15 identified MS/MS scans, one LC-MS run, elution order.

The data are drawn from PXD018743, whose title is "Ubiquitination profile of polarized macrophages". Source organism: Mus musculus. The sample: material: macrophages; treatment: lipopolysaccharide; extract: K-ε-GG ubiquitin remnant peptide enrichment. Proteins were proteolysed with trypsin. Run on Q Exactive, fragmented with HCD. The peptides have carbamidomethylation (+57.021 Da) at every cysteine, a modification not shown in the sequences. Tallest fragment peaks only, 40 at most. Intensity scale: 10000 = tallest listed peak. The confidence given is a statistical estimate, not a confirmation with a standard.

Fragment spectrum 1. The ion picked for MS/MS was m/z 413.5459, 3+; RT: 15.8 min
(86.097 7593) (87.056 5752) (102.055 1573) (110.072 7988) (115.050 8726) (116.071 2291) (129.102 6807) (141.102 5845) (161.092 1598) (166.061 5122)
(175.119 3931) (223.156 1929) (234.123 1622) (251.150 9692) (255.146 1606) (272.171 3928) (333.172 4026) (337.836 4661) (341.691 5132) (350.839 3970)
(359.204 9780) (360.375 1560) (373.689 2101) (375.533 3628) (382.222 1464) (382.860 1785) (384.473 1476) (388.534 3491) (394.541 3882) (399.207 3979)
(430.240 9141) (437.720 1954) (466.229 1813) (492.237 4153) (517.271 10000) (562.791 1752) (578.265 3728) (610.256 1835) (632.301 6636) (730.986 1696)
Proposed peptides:
#1 LHGGK[GG]DSASPR (0.99)
Peaks accounted for:
86.097,immonium L/I
87.056,int. GG-CO
110.072,immonium H
115.050,int. GG
175.119,y1
223.156,a2
251.150,b2
255.146,y2-NH3
272.171,y2
359.204,y3
430.240,y4
437.720,y7++
466.229,y8++
517.271,y5
632.301,y6

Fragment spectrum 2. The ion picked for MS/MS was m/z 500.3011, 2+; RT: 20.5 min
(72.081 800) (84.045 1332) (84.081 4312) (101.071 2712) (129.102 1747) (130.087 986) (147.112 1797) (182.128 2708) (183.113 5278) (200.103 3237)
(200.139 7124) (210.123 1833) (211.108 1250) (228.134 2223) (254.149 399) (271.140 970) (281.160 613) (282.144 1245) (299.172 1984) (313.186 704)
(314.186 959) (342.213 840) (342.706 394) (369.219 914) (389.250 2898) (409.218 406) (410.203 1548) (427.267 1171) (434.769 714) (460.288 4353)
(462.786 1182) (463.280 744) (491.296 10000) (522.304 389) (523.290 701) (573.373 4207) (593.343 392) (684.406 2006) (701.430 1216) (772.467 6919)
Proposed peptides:
#1 QVAQLAK[GG]K (0.99)
Peaks accounted for:
72.081,immonium V
84.045,immonium Q-NH3
84.081,immonium K-NH3
101.071,a1
129.102,y1-H2O
130.087,y1-NH3
147.112,y1
200.103,int. AQ
200.139,a2
210.123,b2-H2O
211.108,b2-NH3
228.134,b2
281.160,b3-H2O
282.144,b3-NH3
299.172,b3
313.186,int. AQL
342.706,y5-NH3++
389.250,y2
409.218,b4-H2O
410.203,b4-NH3
427.267,int. LAK[GG]
460.288,y3
491.296,p-H2O++
522.304,b5-H2O
523.290,b5-NH3
573.373,y4
593.343,b6-H2O
684.406,y5-NH3
701.430,y5
772.467,y6

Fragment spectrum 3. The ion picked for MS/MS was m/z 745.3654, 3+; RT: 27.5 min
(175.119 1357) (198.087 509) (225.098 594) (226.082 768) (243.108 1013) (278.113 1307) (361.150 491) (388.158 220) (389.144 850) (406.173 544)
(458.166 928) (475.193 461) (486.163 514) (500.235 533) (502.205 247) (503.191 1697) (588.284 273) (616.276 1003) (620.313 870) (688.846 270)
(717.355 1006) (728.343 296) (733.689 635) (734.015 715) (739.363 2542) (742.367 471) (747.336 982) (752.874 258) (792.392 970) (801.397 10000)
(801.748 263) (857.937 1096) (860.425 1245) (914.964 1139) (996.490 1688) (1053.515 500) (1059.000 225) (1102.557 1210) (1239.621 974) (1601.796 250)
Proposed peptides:
#1 QNYNIPAGHHK[GG]LNQSQDR (0.99)
Peaks accounted for:
175.119,y1
225.098,b2-H2O
226.082,b2-NH3
243.108,b2
278.113,int. NY
388.158,b3-H2O
389.144,b3-NH3
406.173,b3
500.235,int. PAGHH
502.205,b4-H2O
503.191,b4-NH3
616.276,b5-NH3
620.313,y9++
688.846,y10++
717.355,y11++
739.363,p-H2O+++
747.336,y6
752.874,y12++
792.392,b13-H2O++
801.397,b7
857.937,y14++
860.425,y7
914.964,y15++
996.490,y16++
1053.515,y17++
1102.557,y8
1239.621,y9
1601.796,b13

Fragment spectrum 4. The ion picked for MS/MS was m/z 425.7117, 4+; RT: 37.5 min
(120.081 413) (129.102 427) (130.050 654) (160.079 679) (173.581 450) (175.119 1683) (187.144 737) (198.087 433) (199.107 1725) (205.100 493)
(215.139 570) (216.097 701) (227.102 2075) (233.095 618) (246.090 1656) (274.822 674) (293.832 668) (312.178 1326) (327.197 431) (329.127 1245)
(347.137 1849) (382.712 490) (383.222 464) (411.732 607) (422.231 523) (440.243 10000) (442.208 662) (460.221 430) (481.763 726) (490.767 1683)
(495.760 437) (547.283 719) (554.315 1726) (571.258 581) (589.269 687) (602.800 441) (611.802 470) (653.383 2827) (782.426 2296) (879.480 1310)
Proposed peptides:
#1 MNTLEMTPEVK[GG]HR (0.99)
Peaks accounted for:
175.119,y1
187.144,int. TL-CO
198.087,int. NT-H2O
199.107,int. TP
205.100,int. MT-CO
215.139,int. TL
216.097,int. NT
227.102,int. PE
233.095,int. MT
246.090,b2
293.832,y6+++
312.178,y2
327.197,y4++
329.127,b3-H2O
347.137,b3
382.712,y5-H2O++
440.243,y6++
442.208,b4-H2O
460.221,b4
481.763,y7-H2O++
490.767,y7++
547.283,y8-H2O++
554.315,y3
571.258,b5-H2O
589.269,b5
611.802,y9-H2O++
653.383,y4
782.426,y5
879.480,y6

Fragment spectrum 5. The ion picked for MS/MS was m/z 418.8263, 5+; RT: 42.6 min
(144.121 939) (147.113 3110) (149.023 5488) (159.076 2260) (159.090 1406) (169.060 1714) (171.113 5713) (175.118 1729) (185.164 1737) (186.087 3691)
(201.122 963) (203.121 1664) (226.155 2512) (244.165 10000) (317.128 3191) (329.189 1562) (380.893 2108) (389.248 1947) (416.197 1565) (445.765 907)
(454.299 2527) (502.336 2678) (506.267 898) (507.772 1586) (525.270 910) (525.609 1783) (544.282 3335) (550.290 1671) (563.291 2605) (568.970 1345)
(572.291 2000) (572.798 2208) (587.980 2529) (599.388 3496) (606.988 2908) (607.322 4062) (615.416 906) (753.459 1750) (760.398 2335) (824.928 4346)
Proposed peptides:
#1 GITGIEDKEAWHGK[GG]PLPK (0.98)
Peaks accounted for:
147.113,y1
159.090,immonium W
171.113,b2
226.155,y2-H2O
244.165,y2
445.765,y7++
454.299,y4
550.290,y13+++
587.980,y14+++
606.988,y15+++
607.322,y15+++ iso1
753.459,y6
760.398,y12++
824.928,y13++

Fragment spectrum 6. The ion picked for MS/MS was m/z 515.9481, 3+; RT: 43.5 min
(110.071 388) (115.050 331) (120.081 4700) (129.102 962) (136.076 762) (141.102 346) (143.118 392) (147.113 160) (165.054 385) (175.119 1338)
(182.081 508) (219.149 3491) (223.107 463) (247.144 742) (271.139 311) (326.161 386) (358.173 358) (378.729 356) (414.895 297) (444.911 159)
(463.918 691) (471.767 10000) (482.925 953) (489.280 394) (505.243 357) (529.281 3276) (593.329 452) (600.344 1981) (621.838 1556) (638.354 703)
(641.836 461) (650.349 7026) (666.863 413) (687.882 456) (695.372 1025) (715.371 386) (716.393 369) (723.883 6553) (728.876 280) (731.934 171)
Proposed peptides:
#1 VFK[GG]DWRPGGTIR (0.99)
Peaks accounted for:
115.050,int. GG
120.081,immonium F
175.119,y1
219.149,a2
247.144,b2
358.173,int. K[GG]D
378.729,y7++
471.767,y8++
482.925,y11+++
489.280,b3
505.243,int. FK[GG]D
529.281,y9++
600.344,y6
641.836,y10-NH3++
650.349,y10++
715.371,y11-NH3++
723.883,y11++

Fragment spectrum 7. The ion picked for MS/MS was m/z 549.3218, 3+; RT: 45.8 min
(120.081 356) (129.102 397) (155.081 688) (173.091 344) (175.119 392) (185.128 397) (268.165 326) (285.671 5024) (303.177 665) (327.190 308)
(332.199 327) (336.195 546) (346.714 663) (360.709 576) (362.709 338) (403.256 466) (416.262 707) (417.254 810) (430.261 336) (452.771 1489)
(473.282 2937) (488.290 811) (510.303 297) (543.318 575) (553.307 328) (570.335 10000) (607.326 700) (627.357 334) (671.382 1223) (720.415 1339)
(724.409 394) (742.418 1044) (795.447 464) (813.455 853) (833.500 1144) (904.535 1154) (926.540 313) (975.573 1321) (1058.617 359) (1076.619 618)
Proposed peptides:
#1 GK[GG]GHLLLAATPGLAGR (0.99)
Peaks accounted for:
155.081,int. PG
173.091,int. AT
175.119,y1
185.128,int. LA
268.165,int. PGL
285.671,y6++
303.177,y3
327.190,y7-H2O++
336.195,y7++
360.709,b6++
362.709,y8-H2O++
416.262,y4
417.254,b7++
452.771,b8++
473.282,y5
488.290,b9++
543.318,p-H2O+++
553.307,y6-NH3
570.335,y6
607.326,b5
671.382,y7
720.415,b6
724.409,y8-H2O
742.418,y8
795.447,y9-H2O
813.455,y9
833.500,b7
904.535,b8
926.540,y10
975.573,b9
1058.617,b10-H2O
1076.619,b10

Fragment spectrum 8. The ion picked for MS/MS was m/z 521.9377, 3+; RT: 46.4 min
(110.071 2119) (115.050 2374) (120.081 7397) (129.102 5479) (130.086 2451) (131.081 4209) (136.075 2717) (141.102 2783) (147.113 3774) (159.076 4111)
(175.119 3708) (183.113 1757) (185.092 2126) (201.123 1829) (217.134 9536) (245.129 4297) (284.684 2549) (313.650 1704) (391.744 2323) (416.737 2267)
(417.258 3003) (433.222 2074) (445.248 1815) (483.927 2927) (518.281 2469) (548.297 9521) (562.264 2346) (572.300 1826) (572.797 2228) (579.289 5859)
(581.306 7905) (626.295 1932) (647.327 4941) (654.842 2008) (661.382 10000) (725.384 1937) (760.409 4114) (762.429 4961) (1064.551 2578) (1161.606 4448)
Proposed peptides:
#1 ASPFPSNTTLMK[GG]R (0.99)
Peaks accounted for:
120.081,immonium F
131.081,a2
159.076,b2
175.119,y1
185.092,int. SP
217.134,int. PF-CO
245.129,int. PF
417.258,y2
548.297,y3
572.300,y9-H2O++
572.797,y9-NH3++
581.306,y9++
654.842,y10++
661.382,y4
762.429,y5
1064.551,y8
1161.606,y9

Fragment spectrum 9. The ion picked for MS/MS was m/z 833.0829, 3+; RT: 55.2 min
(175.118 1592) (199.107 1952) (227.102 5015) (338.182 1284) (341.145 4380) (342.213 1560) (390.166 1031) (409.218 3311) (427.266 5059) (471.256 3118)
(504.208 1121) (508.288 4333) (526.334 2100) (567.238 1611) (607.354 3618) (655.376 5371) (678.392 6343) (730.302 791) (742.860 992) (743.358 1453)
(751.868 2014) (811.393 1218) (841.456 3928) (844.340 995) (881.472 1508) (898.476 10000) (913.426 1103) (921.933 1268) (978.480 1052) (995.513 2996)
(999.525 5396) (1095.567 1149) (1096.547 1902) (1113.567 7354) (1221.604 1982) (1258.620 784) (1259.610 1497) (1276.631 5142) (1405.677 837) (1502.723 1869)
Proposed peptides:
#1 ALK[GG]VEPENPEYNTGYAVVAYR (0.99)
Peaks accounted for:
175.118,y1
199.107,int. EP-CO
227.102,int. EP
338.182,y2
341.145,int. PEN
342.213,int. K[GG]V
390.166,int. PEY
409.218,y3
427.266,b3
471.256,int. K[GG]VE
504.208,int. NPEY
508.288,y4
526.334,b4
567.238,int. PENPE
607.354,y5
655.376,b5
678.392,y6
730.302,int. PENPEY
742.860,y13-H2O++
743.358,y13-NH3++
751.868,y13++
841.456,y7
881.472,b7
898.476,y8
913.426,y16-NH3++
921.933,y16++
978.480,b8-NH3
995.513,b8
999.525,y9
1095.567,y10-H2O
1096.547,y10-NH3
1113.567,y10
1221.604,b10
1258.620,y11-H2O
1259.610,y11-NH3
1276.631,y11
1405.677,y12
1502.723,y13

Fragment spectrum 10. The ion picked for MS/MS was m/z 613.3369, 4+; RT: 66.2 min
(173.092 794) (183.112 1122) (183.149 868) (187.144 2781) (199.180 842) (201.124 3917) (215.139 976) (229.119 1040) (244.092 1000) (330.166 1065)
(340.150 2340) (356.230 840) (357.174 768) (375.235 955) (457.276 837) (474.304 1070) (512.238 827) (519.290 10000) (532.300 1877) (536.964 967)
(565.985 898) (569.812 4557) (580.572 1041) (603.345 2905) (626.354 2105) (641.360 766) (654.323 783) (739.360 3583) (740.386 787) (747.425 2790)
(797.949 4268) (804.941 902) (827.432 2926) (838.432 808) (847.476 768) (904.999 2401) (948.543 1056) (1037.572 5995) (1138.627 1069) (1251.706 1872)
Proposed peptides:
#1 QDLATLDVTK[GG]LTPLSHEVISR (0.99)
Peaks accounted for:
173.092,int. AT
183.112,int. VT-H2O
187.144,int. TL-CO
201.124,int. VT
215.139,int. TL
229.119,int. DL
244.092,b2
330.166,int. TLD
340.150,b3-NH3
356.230,int. K[GG]L
357.174,b3
375.235,y3
457.276,y4-NH3
474.304,y4
512.238,b5-NH3
519.290,y9++
532.300,y13+++
569.812,y10++
603.345,y5
626.354,y11++
641.360,y16+++
739.360,b7-H2O
747.425,y12++
797.949,y13++
827.432,y7
838.432,b8-H2O
847.476,y14++
904.999,y15++
1037.572,y9
1138.627,y10
1251.706,y11

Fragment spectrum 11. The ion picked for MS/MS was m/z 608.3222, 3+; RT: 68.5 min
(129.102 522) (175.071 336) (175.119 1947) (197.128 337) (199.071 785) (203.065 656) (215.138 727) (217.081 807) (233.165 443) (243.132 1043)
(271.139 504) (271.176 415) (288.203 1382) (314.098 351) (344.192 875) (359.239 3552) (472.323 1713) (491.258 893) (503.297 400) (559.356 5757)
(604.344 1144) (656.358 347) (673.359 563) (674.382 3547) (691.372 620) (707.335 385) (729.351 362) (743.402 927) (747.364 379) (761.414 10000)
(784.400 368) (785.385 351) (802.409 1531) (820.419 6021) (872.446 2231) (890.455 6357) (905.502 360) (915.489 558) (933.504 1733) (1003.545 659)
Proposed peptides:
#1 TK[GG]FLSEIESDSLALR (0.99)
Peaks accounted for:
175.071,int. SD-CO
175.119,y1
199.071,int. SE-H2O
203.065,int. SD
215.138,int. EI-CO
217.081,int. SE
243.132,int. EI
271.176,y2-NH3
288.203,y2
344.192,b2
359.239,y3
472.323,y4
491.258,b3
503.297,int. K[GG]FL
559.356,y5
604.344,b4
673.359,b5-H2O
674.382,y6
691.372,b5
743.402,y7-H2O
761.414,y7
802.409,b6-H2O
820.419,b6
872.446,y8-H2O
890.455,y8
905.502,a7
915.489,b7-H2O
933.504,b7
1003.545,y9

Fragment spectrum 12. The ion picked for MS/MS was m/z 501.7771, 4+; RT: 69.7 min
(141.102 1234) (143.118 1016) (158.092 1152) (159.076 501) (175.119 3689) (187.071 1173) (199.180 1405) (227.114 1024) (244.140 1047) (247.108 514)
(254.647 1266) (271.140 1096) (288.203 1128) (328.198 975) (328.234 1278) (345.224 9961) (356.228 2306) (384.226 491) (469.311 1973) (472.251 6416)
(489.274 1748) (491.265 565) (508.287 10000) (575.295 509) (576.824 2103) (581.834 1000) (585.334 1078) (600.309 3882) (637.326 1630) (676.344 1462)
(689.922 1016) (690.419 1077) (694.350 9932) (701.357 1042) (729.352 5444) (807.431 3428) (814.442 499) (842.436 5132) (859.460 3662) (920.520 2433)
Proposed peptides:
#1 SRLDQELK[GG]LIGEYGLR (0.99)
Peaks accounted for:
158.092,y1-NH3
159.076,int. GE-CO
175.119,y1
187.071,int. GE
227.114,b2-NH3
244.140,b2
254.647,y4++
288.203,y2
328.198,y3-NH3
328.234,int. LK[GG]-CO
345.224,y3
356.228,int. LK[GG]
469.311,int. LK[GG]L
472.251,b4
491.265,y4-NH3
508.287,y4
581.834,y9++
600.309,b5
637.326,y5
676.344,y6-H2O
694.350,y6
701.357,a6
729.352,b6
807.431,y7
814.442,a7
842.436,b7
920.520,y8

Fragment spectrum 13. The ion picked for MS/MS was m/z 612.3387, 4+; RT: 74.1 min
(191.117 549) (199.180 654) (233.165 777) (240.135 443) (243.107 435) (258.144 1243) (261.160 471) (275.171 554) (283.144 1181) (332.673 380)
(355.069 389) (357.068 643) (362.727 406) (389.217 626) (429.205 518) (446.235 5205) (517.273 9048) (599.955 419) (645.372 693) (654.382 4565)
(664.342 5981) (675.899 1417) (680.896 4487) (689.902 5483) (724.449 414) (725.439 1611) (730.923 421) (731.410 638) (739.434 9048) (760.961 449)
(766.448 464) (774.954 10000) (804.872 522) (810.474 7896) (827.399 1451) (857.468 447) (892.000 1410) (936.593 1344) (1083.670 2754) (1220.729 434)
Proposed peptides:
#1 VLRNQLVLFHSAVAAYFAGNQK (0.99)
Peaks accounted for:
233.165,int. LF-CO
243.107,int. NQ
258.144,y2-NH3
261.160,int. LF
275.171,y2
332.673,y6++
362.727,b6++
389.217,y3
429.205,y4-NH3
446.235,y4
517.273,y5
645.372,b11-H2O++
654.382,b11++
664.342,y6
680.896,b12-H2O++
689.902,b12++
724.449,b6
730.923,b13-NH3++
739.434,b13++
766.448,b14-NH3++
774.954,b14++
810.474,b15++
827.399,y7
892.000,b16++
936.593,b8
1083.670,b9
1220.729,b10

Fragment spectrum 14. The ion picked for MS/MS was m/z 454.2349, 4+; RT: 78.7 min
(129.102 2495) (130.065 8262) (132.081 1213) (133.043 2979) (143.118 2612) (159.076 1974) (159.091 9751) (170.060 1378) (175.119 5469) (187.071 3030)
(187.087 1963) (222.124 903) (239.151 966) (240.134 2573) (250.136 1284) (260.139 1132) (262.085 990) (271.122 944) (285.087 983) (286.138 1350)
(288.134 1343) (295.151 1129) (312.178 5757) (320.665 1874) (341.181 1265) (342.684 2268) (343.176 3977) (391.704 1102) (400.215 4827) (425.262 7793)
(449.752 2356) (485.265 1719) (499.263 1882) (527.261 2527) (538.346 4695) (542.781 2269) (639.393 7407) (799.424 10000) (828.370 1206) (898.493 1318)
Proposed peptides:
#1 QKTWWDAVCTLIHR (0.99)
Peaks accounted for:
133.043,immonium C(cam)
159.076,int. DA-CO
159.091,immonium W
175.119,y1
187.071,int. DA
239.151,b2-H2O
240.134,b2-NH3
260.139,int. TW-CO
262.085,int. CT
286.138,int. DAV
288.134,int. TW
295.151,y2-NH3
312.178,y2
341.181,b3-NH3
391.704,y6-NH3++
400.215,y6++
425.262,y3
449.752,y7++
485.265,y8++
527.261,b4-NH3
538.346,y4
542.781,y9++
639.393,y5
799.424,y6
828.370,b6-NH3
898.493,y7

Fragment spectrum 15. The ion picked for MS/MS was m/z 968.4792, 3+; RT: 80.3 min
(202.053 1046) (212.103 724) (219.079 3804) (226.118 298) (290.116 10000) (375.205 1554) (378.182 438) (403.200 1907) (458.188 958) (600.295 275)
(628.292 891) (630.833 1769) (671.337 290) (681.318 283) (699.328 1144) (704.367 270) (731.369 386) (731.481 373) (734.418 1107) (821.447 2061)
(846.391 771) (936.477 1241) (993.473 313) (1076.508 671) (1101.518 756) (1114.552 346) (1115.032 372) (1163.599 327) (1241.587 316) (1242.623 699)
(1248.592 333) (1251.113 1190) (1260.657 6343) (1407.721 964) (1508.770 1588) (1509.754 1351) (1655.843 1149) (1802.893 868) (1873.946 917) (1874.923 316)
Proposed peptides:
#1 AM[Oxidation]ALPSSGEGLAFFTFPNIDSPTK[GG]FK (0.98)
Peaks accounted for:
212.103,int. PN
219.079,b2
226.118,b3-CH4SO
290.116,b3
375.205,a4
403.200,b4
458.188,int. PSSGE
630.833,y10++
704.367,y11++
734.418,y5
821.447,y6
936.477,y7
1101.518,b12
1163.599,y9
1248.592,b13
1251.113,y22++
1260.657,y10
1407.721,y11
1508.770,y12
1655.843,y13
1802.893,y14
1873.946,y15